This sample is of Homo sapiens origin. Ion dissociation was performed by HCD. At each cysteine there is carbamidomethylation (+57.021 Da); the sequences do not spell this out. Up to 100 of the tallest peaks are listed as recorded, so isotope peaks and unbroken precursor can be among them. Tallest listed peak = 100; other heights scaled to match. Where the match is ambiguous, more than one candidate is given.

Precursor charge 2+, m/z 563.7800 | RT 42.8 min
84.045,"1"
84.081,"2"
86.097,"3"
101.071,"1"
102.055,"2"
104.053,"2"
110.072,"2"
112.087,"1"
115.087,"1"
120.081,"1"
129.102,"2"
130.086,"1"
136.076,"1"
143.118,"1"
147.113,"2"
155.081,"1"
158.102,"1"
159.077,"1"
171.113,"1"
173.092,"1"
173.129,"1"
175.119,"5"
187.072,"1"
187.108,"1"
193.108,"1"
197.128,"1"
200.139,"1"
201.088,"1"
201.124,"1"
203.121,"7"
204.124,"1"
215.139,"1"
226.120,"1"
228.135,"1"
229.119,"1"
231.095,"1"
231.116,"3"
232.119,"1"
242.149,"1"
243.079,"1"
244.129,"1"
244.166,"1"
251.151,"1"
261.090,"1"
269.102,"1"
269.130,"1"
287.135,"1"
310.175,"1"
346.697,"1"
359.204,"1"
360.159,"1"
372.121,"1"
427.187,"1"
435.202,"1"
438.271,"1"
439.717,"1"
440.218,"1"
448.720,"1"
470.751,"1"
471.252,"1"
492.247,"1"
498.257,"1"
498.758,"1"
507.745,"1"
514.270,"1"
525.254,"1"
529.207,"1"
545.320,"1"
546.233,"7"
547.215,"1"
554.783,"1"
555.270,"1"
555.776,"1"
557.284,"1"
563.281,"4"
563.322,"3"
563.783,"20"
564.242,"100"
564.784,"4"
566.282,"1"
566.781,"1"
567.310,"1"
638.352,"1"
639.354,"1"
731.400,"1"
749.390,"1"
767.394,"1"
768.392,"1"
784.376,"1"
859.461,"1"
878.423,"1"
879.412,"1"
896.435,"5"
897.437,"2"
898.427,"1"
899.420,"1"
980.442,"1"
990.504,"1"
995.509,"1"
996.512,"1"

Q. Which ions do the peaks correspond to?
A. 84.045 imm E-H2O, 84.081 imm K-NH3, 102.055 imm E, 104.053 imm M, 129.102 y1-H2O, 130.086 y1-NH3, 136.076 imm Y, 147.113 y1, 173.092 int(EA-CO), 201.088 int(EA), 201.124 int(VQ[Deamidated]-CO), 203.121 a2, 204.124 a2 isotope, 229.119 int(VQ[Deamidated]), 231.116 b2, 232.119 b2 isotope, 310.175 y2, 360.159 b3, 438.271 y3, 439.717 y7-H2O++, 440.218 y7-H2O++ isotope, 448.720 y7++, 492.247 int(AEKY), 498.257 y8++, 498.758 y8++ isotope, 567.310 y4, 638.352 y5, 639.354 y5 isotope, 749.390 y6-H2O, 767.394 y6, 768.392 y6 isotope, 878.423 y7-H2O, 879.412 y7-NH3, 896.435 y7, 897.437 y7 isotope, 980.442 b8, 995.509 y8, 996.512 y8 isotope

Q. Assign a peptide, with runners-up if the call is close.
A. {"MVQ[Deamidated]EAEKYK": "very high, 99%"}

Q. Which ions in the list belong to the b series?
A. b2, b3 and b8.

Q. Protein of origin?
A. Heat shock cognate 71 kDa protein (HSPA8, P11142), residues 518 to 526 (other genes whose proteins hold it: 2).